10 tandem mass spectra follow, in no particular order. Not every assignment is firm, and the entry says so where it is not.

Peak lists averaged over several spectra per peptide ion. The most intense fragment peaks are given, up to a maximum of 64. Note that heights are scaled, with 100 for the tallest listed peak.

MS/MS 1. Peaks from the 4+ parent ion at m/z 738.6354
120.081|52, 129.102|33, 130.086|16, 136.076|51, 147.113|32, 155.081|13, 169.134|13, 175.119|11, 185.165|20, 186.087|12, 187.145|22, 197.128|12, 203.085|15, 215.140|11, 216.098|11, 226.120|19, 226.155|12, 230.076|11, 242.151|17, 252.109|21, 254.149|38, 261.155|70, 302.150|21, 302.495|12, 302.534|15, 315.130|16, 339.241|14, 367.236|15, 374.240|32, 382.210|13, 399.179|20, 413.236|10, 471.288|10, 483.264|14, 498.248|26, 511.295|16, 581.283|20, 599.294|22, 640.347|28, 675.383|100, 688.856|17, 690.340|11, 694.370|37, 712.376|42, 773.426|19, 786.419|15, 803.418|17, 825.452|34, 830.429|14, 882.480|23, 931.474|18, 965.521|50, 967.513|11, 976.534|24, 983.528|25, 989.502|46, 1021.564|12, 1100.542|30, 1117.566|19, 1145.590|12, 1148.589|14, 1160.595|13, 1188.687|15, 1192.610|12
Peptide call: LPGVLC(cam)YQVDNFSQAALVSHIQHINK (confidence 0.99)
Peaks accounted for:
120.081|52 <immonium F>, 129.102|33 <y1-18>, 130.086|16 <y1-17>, 136.076|51 <immonium Y>, 147.113|32 <y1>, 155.081|13 <?>, 169.134|13 <?>, 175.119|11 <?>, 185.165|20 <?>, 186.087|12 <?>, 187.145|22 <?>, 197.128|12 <?>, 203.085|15 <?>, 215.140|11 <?>, 216.098|11 <?>, 226.120|19 <?>, 226.155|12 <?>, 230.076|11 <?>, 242.151|17 <?>, 252.109|21 <?>, 254.149|38 <internal-PGV>, 261.155|70 <y2>, 302.150|21 <?>, 302.495|12 <?>, 302.534|15 <?>, 315.130|16 <?>, 339.241|14 <a4>, 367.236|15 <b4>, 374.240|32 <y3>, 382.210|13 <?>, 399.179|20 <?>, 413.236|10 <?>, 471.288|10 <?>, 483.264|14 <?>, 498.248|26 <?>, 511.295|16 <y4>, 581.283|20 <?>, 599.294|22 <?>, 640.347|28 <b6>, 675.383|100 <?>, 688.856|17 <?>, 690.340|11 <?>, 694.370|37 <?>, 712.376|42 <?>, 773.426|19 <y14^2>, 786.419|15 <?>, 803.418|17 <b7>, 825.452|34 <?>, 830.429|14 <?>, 882.480|23 <?>, 931.474|18 <b8>, 965.521|50 <?>, 967.513|11 <?>, 976.534|24 <y8>, 983.528|25 <?>, 989.502|46 <?>, 1021.564|12 <?>, 1100.542|30 <b20^2>, 1117.566|19 <a10>, 1145.590|12 <b10>, 1148.589|14 <b21-17^2>, 1160.595|13 <?>, 1188.687|15 <y10>, 1192.610|12 <?>

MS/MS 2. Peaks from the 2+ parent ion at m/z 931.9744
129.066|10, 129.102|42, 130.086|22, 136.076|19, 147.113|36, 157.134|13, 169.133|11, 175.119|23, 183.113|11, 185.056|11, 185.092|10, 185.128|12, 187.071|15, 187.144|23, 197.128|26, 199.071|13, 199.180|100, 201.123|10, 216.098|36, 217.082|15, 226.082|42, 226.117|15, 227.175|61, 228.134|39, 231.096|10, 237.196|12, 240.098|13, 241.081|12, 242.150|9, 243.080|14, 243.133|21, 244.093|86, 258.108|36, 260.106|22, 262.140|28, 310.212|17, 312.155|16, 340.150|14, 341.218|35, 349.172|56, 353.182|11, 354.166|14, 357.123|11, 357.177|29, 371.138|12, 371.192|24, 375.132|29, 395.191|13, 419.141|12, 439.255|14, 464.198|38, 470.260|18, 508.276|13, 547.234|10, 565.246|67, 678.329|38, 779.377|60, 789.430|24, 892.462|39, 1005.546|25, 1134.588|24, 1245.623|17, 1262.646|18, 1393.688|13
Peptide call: LLNEMQELLTLTDSDK (confidence 0.99)
Peaks accounted for:
129.066|10 <?>, 129.102|42 <y1-18>, 130.086|22 <y1-17>, 136.076|19 <?>, 147.113|36 <y1>, 157.134|13 <?>, 169.133|11 <?>, 175.119|23 <?>, 183.113|11 <?>, 185.056|11 <?>, 185.092|10 <?>, 185.128|12 <?>, 187.071|15 <?>, 187.144|23 <?>, 197.128|26 <?>, 199.071|13 <internal-TD-18>, 199.180|100 <a2>, 201.123|10 <?>, 216.098|36 <internal-NE-28>, 217.082|15 <internal-TD>, 226.082|42 <internal-NE-18>, 226.117|15 <?>, 227.175|61 <b2>, 228.134|39 <internal-LN>, 231.096|10 <?>, 237.196|12 <?>, 240.098|13 <internal-QE-18>, 241.081|12 <?>, 242.150|9 <?>, 243.080|14 <?>, 243.133|21 <internal-EL>, 244.093|86 <internal-NE>, 258.108|36 <internal-QE>, 260.106|22 <internal-MQ>, 262.140|28 <y2>, 310.212|17 <?>, 312.155|16 <?>, 340.150|14 <?>, 341.218|35 <b3>, 349.172|56 <y3>, 353.182|11 <internal-QEL-18>, 354.166|14 <?>, 357.123|11 <internal-NEM-18>, 357.177|29 <internal-LNE>, 371.138|12 <?>, 371.192|24 <internal-QEL>, 375.132|29 <internal-NEM>, 395.191|13 <?>, 419.141|12 <internal-TDSD>, 439.255|14 <?>, 464.198|38 <y4>, 470.260|18 <b4>, 508.276|13 <?>, 547.234|10 <y5-18>, 565.246|67 <y5>, 678.329|38 <y6>, 779.377|60 <y7>, 789.430|24 <?>, 892.462|39 <y8>, 1005.546|25 <y9>, 1134.588|24 <y10>, 1245.623|17 <y11-17>, 1262.646|18 <y11>, 1393.688|13 <y12>

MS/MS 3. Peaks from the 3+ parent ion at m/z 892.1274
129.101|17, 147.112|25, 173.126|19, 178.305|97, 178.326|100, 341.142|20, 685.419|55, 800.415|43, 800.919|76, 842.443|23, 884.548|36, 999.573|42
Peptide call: LSLGDLDTLM(ox)PQDM(ox)IN(deam)AKPISAAVK (confidence 0.60)
Peaks accounted for:
129.101|17 <y1-18>, 147.112|25 <y1>, 173.126|19 <a2>, 178.305|97 <?>, 178.326|100 <?>, 341.142|20 <internal-PQD>, 685.419|55 <y7>, 800.415|43 <y15^2>, 800.919|76 <y15^2 M+1>, 842.443|23 <?>, 884.548|36 <y9>, 999.573|42 <y10>

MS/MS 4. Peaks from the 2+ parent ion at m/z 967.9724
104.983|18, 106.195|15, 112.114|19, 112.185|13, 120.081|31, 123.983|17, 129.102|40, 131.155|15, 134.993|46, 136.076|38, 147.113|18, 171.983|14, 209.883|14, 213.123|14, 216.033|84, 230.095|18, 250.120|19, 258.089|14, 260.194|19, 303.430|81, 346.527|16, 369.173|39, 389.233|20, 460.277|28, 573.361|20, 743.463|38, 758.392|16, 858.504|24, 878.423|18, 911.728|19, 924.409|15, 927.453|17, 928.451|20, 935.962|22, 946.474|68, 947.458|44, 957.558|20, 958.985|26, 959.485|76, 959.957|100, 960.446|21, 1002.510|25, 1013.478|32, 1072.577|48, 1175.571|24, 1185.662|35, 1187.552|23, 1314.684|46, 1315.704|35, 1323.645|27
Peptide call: M(ox)DN(deam)SRELDVDGIIAEIK (confidence 0.70); else M(ox)DNSR(cit)ELDVDGIIAEIK (confidence 0.25)
Too few site-determining ions to place the modification firmly.
Peaks accounted for (top candidate):
104.983|18 <?>, 106.195|15 <?>, 112.114|19 <?>, 112.185|13 <?>, 120.081|31 <?>, 123.983|17 <?>, 129.102|40 <y1-18>, 131.155|15 <?>, 134.993|46 <?>, 136.076|38 <?>, 147.113|18 <y1>, 171.983|14 <?>, 209.883|14 <?>, 213.123|14 <?>, 216.033|84 <?>, 230.095|18 <?>, 250.120|19 <?>, 258.089|14 <?>, 260.194|19 <y2>, 303.430|81 <?>, 346.527|16 <?>, 369.173|39 <?>, 389.233|20 <y3>, 460.277|28 <y4>, 573.361|20 <y5>, 743.463|38 <y7>, 758.392|16 <?>, 858.504|24 <y8>, 878.423|18 <?>, 911.728|19 <?>, 924.409|15 <?>, 927.453|17 <?>, 928.451|20 <?>, 935.962|22 <precursor-64^2>, 946.474|68 <?>, 947.458|44 <?>, 957.558|20 <y9>, 958.985|26 <precursor-18^2>, 959.485|76 <precursor-17^2>, 959.957|100 <?>, 960.446|21 <?>, 1002.510|25 <?>, 1013.478|32 <?>, 1072.577|48 <y10>, 1175.571|24 <?>, 1185.662|35 <y11>, 1187.552|23 <?>, 1314.684|46 <y12>, 1315.704|35 <y12 M+1>, 1323.645|27 <?>

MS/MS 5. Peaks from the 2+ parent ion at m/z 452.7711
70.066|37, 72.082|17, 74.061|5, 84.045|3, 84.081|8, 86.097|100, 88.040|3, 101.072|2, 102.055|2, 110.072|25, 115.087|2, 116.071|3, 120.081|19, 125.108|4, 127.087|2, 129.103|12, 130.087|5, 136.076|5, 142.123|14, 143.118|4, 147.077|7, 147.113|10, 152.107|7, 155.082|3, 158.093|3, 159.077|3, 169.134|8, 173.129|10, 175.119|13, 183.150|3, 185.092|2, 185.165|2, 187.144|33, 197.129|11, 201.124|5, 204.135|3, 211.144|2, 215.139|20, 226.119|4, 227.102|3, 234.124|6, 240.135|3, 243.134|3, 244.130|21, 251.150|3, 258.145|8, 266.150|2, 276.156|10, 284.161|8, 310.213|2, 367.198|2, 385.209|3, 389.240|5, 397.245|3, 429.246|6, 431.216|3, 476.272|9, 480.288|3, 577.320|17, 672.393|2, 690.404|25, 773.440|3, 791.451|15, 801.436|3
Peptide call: LTLTSIEK (confidence 0.99)
Peaks accounted for:
70.066|37 <?>, 72.082|17 <?>, 74.061|5 <immonium T>, 84.045|3 <immonium E-18>, 84.081|8 <immonium K-17>, 86.097|100 <immonium L/I>, 88.040|3 <?>, 101.072|2 <?>, 102.055|2 <immonium E>, 110.072|25 <?>, 115.087|2 <?>, 116.071|3 <?>, 120.081|19 <?>, 125.108|4 <?>, 127.087|2 <?>, 129.103|12 <y1-18>, 130.087|5 <y1-17>, 136.076|5 <?>, 142.123|14 <?>, 143.118|4 <?>, 147.077|7 <?>, 147.113|10 <y1>, 152.107|7 <?>, 155.082|3 <?>, 158.093|3 <?>, 159.077|3 <?>, 169.134|8 <?>, 173.129|10 <internal-SI-28>, 175.119|13 <?>, 183.150|3 <?>, 185.092|2 <?>, 185.165|2 <?>, 187.144|33 <a2>, 197.129|11 <b2-18>, 201.124|5 <internal-SI>, 204.135|3 <?>, 211.144|2 <?>, 215.139|20 <b2>, 226.119|4 <?>, 227.102|3 <?>, 234.124|6 <?>, 240.135|3 <?>, 243.134|3 <internal-IE>, 244.130|21 <?>, 251.150|3 <?>, 258.145|8 <y2-18>, 266.150|2 <?>, 276.156|10 <y2>, 284.161|8 <?>, 310.213|2 <b3-18>, 367.198|2 <?>, 385.209|3 <?>, 389.240|5 <y3>, 397.245|3 <?>, 429.246|6 <?>, 431.216|3 <internal-TSIE>, 476.272|9 <y4>, 480.288|3 <?>, 577.320|17 <y5>, 672.393|2 <y6-18>, 690.404|25 <y6>, 773.440|3 <y7-18>, 791.451|15 <y7>, 801.436|3 <?>

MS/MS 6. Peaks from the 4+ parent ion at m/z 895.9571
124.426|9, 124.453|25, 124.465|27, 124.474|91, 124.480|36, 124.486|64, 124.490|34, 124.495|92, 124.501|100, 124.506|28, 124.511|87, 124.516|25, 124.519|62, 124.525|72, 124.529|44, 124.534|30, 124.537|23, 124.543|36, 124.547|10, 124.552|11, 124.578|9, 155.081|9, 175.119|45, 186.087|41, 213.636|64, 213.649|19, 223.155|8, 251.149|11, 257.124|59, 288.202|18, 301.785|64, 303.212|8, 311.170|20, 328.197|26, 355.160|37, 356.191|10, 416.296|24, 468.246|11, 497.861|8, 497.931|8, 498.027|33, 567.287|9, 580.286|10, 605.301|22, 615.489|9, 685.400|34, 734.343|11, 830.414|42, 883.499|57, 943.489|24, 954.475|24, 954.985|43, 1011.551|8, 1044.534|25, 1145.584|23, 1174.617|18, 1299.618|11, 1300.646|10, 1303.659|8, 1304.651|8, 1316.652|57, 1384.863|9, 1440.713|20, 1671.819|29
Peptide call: MAKNVAGDAAEVSSITKPGAEIHEYQPTPGDIKR (confidence 0.90)
Peaks accounted for:
124.426|9 <?>, 124.453|25 <?>, 124.465|27 <?>, 124.474|91 <?>, 124.480|36 <?>, 124.486|64 <?>, 124.490|34 <?>, 124.495|92 <?>, 124.501|100 <?>, 124.506|28 <?>, 124.511|87 <?>, 124.516|25 <?>, 124.519|62 <?>, 124.525|72 <?>, 124.529|44 <?>, 124.534|30 <?>, 124.537|23 <?>, 124.543|36 <?>, 124.547|10 <?>, 124.552|11 <?>, 124.578|9 <?>, 155.081|9 <?>, 175.119|45 <y1>, 186.087|41 <?>, 213.636|64 <?>, 213.649|19 <?>, 223.155|8 <?>, 251.149|11 <?>, 257.124|59 <?>, 288.202|18 <?>, 301.785|64 <?>, 303.212|8 <y2>, 311.170|20 <?>, 328.197|26 <?>, 355.160|37 <?>, 356.191|10 <?>, 416.296|24 <y3>, 468.246|11 <?>, 497.861|8 <?>, 497.931|8 <?>, 498.027|33 <?>, 567.287|9 <?>, 580.286|10 <?>, 605.301|22 <?>, 615.489|9 <?>, 685.400|34 <y6>, 734.343|11 <?>, 830.414|42 <?>, 883.499|57 <y8>, 943.489|24 <?>, 954.475|24 <y17^2>, 954.985|43 <y17^2 M+1>, 1011.551|8 <y9>, 1044.534|25 <?>, 1145.584|23 <?>, 1174.617|18 <y10>, 1299.618|11 <?>, 1300.646|10 <?>, 1303.659|8 <y11>, 1304.651|8 <y11 M+1>, 1316.652|57 <?>, 1384.863|9 <?>, 1440.713|20 <y12>, 1671.819|29 <?>

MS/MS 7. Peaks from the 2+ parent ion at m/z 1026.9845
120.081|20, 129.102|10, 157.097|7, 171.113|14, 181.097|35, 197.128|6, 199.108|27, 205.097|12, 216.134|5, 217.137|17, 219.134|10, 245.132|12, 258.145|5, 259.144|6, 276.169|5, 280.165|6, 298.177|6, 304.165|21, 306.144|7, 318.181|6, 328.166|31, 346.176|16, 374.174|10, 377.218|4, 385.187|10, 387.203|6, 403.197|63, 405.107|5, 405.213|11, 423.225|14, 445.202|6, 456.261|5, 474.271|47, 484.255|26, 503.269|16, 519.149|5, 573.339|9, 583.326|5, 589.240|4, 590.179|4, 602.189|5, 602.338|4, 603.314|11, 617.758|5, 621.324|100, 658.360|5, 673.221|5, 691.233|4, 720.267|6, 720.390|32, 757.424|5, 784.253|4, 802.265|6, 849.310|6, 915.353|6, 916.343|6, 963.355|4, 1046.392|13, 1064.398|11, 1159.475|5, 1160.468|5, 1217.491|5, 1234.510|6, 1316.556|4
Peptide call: MIEAC(cam)DENTIGVVPTFGVT (confidence 0.99)
Peaks accounted for:
120.081|20 <immonium F>, 129.102|10 <internal-GV-28>, 157.097|7 <internal-GV>, 171.113|14 <internal-IG>, 181.097|35 <internal-PT-18>, 197.128|6 <internal-VP>, 199.108|27 <internal-PT>, 205.097|12 <internal-FG>, 216.134|5 <?>, 217.137|17 <a2>, 219.134|10 <y2>, 245.132|12 <b2>, 258.145|5 <y3-18>, 259.144|6 <?>, 276.169|5 <?>, 280.165|6 <internal-VPT-18>, 298.177|6 <internal-VPT>, 304.165|21 <internal-FGV>, 306.144|7 <internal-TFG>, 318.181|6 <?>, 328.166|31 <?>, 346.176|16 <a3>, 374.174|10 <b3>, 377.218|4 <?>, 385.187|10 <?>, 387.203|6 <?>, 403.197|63 <internal-PTFG>, 405.107|5 <internal-C(cam)DE>, 405.213|11 <y4-18>, 423.225|14 <y4>, 445.202|6 <?>, 456.261|5 <?>, 474.271|47 <?>, 484.255|26 <?>, 503.269|16 <?>, 519.149|5 <internal-C(cam)DEN>, 573.339|9 <?>, 583.326|5 <?>, 589.240|4 <?>, 590.179|4 <?>, 602.189|5 <?>, 602.338|4 <?>, 603.314|11 <y6-18>, 617.758|5 <?>, 621.324|100 <y6>, 658.360|5 <?>, 673.221|5 <?>, 691.233|4 <?>, 720.267|6 <b6>, 720.390|32 <y7>, 757.424|5 <?>, 784.253|4 <?>, 802.265|6 <?>, 849.310|6 <b7>, 915.353|6 <?>, 916.343|6 <?>, 963.355|4 <b8>, 1046.392|13 <b9-18>, 1064.398|11 <b9>, 1159.475|5 <b10-18>, 1160.468|5 <b10-17>, 1217.491|5 <b11-17>, 1234.510|6 <b11>, 1316.556|4 <b12-17>

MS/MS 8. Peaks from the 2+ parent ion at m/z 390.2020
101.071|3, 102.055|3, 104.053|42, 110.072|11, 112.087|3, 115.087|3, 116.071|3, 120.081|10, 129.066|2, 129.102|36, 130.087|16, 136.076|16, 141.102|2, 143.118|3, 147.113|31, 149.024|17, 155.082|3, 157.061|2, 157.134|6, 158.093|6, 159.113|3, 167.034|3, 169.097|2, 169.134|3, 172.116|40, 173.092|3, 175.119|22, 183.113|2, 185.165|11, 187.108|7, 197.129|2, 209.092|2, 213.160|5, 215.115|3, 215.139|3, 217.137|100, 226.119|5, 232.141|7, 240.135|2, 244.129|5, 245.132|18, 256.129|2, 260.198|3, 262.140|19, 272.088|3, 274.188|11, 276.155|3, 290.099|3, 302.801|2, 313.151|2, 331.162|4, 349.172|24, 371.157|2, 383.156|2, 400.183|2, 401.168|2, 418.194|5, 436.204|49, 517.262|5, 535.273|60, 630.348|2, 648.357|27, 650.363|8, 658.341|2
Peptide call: MLVSSDK (confidence 0.99)
Peaks accounted for:
101.071|3 <?>, 102.055|3 <?>, 104.053|42 <immonium M>, 110.072|11 <?>, 112.087|3 <?>, 115.087|3 <?>, 116.071|3 <?>, 120.081|10 <?>, 129.066|2 <?>, 129.102|36 <y1-18>, 130.087|16 <y1-17>, 136.076|16 <?>, 141.102|2 <?>, 143.118|3 <?>, 147.113|31 <y1>, 149.024|17 <?>, 155.082|3 <?>, 157.061|2 <?>, 157.134|6 <?>, 158.093|6 <?>, 159.113|3 <internal-VS-28>, 167.034|3 <?>, 169.097|2 <internal-VS-18>, 169.134|3 <?>, 172.116|40 <?>, 173.092|3 <?>, 175.119|22 <?>, 183.113|2 <?>, 185.165|11 <internal-LV-28>, 187.108|7 <internal-VS>, 197.129|2 <?>, 209.092|2 <?>, 213.160|5 <internal-LV>, 215.115|3 <?>, 215.139|3 <?>, 217.137|100 <a2>, 226.119|5 <?>, 232.141|7 <?>, 240.135|2 <?>, 244.129|5 <y2-18>, 245.132|18 <b2>, 256.129|2 <?>, 260.198|3 <?>, 262.140|19 <y2>, 272.088|3 <internal-SSD-18>, 274.188|11 <?>, 276.155|3 <?>, 290.099|3 <internal-SSD>, 302.801|2 <?>, 313.151|2 <?>, 331.162|4 <y3-18>, 349.172|24 <y3>, 371.157|2 <?>, 383.156|2 <?>, 400.183|2 <?>, 401.168|2 <?>, 418.194|5 <y4-18>, 436.204|49 <y4>, 517.262|5 <y5-18>, 535.273|60 <y5>, 630.348|2 <y6-18>, 648.357|27 <y6>, 650.363|8 <?>, 658.341|2 <?>

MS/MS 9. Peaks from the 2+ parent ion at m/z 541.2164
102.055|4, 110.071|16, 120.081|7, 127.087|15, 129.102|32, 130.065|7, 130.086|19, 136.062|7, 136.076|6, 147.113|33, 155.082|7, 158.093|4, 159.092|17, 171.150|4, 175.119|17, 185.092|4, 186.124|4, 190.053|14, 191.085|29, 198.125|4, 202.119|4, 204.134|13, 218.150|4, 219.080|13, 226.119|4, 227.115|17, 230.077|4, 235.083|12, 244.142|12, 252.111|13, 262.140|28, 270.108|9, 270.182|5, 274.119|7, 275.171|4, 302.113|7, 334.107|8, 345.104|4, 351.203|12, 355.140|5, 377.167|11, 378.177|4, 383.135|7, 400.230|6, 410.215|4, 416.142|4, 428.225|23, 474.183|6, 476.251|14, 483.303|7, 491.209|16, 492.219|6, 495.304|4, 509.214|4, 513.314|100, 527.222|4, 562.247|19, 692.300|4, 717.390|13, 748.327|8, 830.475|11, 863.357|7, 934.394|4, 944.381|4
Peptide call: M(ox)ADWANDDK (confidence 0.99)
Peaks accounted for:
102.055|4 <?>, 110.071|16 <?>, 120.081|7 <?>, 127.087|15 <?>, 129.102|32 <y1-18>, 130.065|7 <?>, 130.086|19 <y1-17>, 136.062|7 <?>, 136.076|6 <?>, 147.113|33 <y1>, 155.082|7 <b2-64>, 158.093|4 <?>, 159.092|17 <immonium W>, 171.150|4 <?>, 175.119|17 <?>, 185.092|4 <?>, 186.124|4 <?>, 190.053|14 <?>, 191.085|29 <a2>, 198.125|4 <?>, 202.119|4 <?>, 204.134|13 <?>, 218.150|4 <?>, 219.080|13 <b2>, 226.119|4 <?>, 227.115|17 <?>, 230.077|4 <?>, 235.083|12 <?>, 244.142|12 <?>, 252.111|13 <?>, 262.140|28 <y2>, 270.108|9 <b3-64>, 270.182|5 <?>, 274.119|7 <?>, 275.171|4 <?>, 302.113|7 <?>, 334.107|8 <b3>, 345.104|4 <internal-NDD>, 351.203|12 <?>, 355.140|5 <?>, 377.167|11 <y3>, 378.177|4 <y3 M+1>, 383.135|7 <?>, 400.230|6 <?>, 410.215|4 <?>, 416.142|4 <internal-ANDD>, 428.225|23 <?>, 474.183|6 <y4-17>, 476.251|14 <?>, 483.303|7 <?>, 491.209|16 <y4>, 492.219|6 <y4 M+1>, 495.304|4 <?>, 509.214|4 <precursor-64^2>, 513.314|100 <?>, 527.222|4 <b5-64>, 562.247|19 <y5>, 692.300|4 <?>, 717.390|13 <?>, 748.327|8 <y6>, 830.475|11 <?>, 863.357|7 <y7>, 934.394|4 <y8>, 944.381|4 <?>

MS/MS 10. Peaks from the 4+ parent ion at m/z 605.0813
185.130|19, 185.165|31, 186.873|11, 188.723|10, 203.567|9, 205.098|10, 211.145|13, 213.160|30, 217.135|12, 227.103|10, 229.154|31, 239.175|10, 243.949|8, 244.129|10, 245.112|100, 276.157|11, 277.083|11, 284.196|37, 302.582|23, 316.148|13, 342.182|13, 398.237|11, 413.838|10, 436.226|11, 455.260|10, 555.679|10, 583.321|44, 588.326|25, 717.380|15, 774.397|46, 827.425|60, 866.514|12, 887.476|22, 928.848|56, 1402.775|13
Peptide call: LVN(deam)AVQQDVHAILQLGEAQIEK (confidence 0.85)
Peaks accounted for:
185.130|19 <?>, 185.165|31 <a2>, 186.873|11 <?>, 188.723|10 <?>, 203.567|9 <?>, 205.098|10 <?>, 211.145|13 <?>, 213.160|30 <b2>, 217.135|12 <?>, 227.103|10 <?>, 229.154|31 <?>, 239.175|10 <?>, 243.949|8 <?>, 244.129|10 <?>, 245.112|100 <?>, 276.157|11 <y2>, 277.083|11 <?>, 284.196|37 <?>, 302.582|23 <?>, 316.148|13 <?>, 342.182|13 <?>, 398.237|11 <?>, 413.838|10 <?>, 436.226|11 <?>, 455.260|10 <?>, 555.679|10 <?>, 583.321|44 <?>, 588.326|25 <y5>, 717.380|15 <y6>, 774.397|46 <y7>, 827.425|60 <?>, 866.514|12 <?>, 887.476|22 <y8>, 928.848|56 <?>, 1402.775|13 <b13>

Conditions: Source organism: Escherichia coli. Fragmentation technique: HCD.